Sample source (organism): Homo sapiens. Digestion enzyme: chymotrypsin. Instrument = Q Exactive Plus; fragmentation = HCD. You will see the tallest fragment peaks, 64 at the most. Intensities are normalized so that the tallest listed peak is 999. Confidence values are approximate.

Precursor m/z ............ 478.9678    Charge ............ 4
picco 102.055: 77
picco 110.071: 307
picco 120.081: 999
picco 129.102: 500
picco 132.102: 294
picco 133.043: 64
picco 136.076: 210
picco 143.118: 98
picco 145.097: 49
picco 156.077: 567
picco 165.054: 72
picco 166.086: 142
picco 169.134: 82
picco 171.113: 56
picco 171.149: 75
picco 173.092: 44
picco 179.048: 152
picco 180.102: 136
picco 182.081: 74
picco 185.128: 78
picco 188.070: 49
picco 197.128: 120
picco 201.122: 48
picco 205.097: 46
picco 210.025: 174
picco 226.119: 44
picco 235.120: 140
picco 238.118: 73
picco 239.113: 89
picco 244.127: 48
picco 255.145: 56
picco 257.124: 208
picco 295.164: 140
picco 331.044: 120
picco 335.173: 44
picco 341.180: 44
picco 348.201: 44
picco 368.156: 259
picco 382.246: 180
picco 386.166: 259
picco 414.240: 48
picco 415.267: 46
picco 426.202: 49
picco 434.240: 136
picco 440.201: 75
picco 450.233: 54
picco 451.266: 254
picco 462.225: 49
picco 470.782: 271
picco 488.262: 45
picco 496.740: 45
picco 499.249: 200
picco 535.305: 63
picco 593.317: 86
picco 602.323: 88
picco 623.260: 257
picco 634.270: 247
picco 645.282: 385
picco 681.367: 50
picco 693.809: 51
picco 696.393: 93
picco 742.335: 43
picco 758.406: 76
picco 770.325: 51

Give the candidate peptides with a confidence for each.
ATDKNDPHLC(cam)DFIETH - 99%

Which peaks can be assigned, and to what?
immonium E = 102.055 | immonium H = 110.071 | immonium F = 120.081 | immonium C(cam) = 133.043 | a2 = 145.097 | y1 = 156.077 | b2 = 173.092 | int. PH = 235.120 | y2-H2O = 239.113 | int. DK = 244.127 | y2 = 257.124 | int. PHL = 348.201 | y3-H2O = 368.156 | y3 = 386.166 | b8++ = 440.201 | b9++ = 496.740 | y4 = 499.249 | int. PHLC(cam)D = 623.260 | b11++ = 634.270 | b6 = 645.282 | b7 = 742.335 | int. PHLC(cam)DF = 770.325

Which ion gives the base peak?
Assignment for m/z 120.081: immonium F, i.e. the immonium ion of phenylalanine.